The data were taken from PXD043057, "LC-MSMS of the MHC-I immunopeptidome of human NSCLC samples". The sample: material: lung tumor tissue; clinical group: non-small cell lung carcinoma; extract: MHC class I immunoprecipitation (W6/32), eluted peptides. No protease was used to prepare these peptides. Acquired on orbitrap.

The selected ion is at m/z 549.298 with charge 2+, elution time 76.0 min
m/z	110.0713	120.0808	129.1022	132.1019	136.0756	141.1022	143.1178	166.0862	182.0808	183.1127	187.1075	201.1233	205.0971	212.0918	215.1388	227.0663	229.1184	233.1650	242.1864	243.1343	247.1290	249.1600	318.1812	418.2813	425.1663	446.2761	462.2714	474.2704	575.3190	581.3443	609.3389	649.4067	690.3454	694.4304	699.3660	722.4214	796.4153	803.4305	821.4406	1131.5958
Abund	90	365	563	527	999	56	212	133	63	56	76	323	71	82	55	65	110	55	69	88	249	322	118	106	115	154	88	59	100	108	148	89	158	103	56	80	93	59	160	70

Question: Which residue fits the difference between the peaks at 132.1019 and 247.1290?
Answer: Here the gap is 115.0271, a match for aspartate (D) with its residue mass of 115.0269.

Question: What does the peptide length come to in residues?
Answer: Length: 9 residues.

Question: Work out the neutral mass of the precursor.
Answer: In daltons, 1096.581, from (m/z − 1.00728) × 2.

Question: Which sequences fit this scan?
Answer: YLKGFLEDL (0.98)

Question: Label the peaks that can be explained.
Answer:
immonium F	120.0808
y1	132.1019
immonium Y	136.0756
int(GF)	205.0971
int(LE-CO)	215.1388
y2-H2O	229.1184
int(LK)	242.1864
int(LE)	243.1343
y2	247.1290
a2	249.1600
int(GFL)	318.1812
int(LKGF)	446.2761
b4	462.2714
a5	581.3443
b5	609.3389
a6	694.4304
b6	722.4214
y7-H2O	803.4305
y7	821.4406

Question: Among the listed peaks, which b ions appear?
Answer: b4, b5 and b6.

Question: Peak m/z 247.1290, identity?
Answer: m/z: 247.1290 | Ion: y2 | Description: the last 2 residues (DL), charge 1+

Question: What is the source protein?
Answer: Nuclear pore complex protein Nup98-Nup96 (NUP98, P52948), residues 1666 to 1674.

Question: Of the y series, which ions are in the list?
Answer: y1, y2 and y7.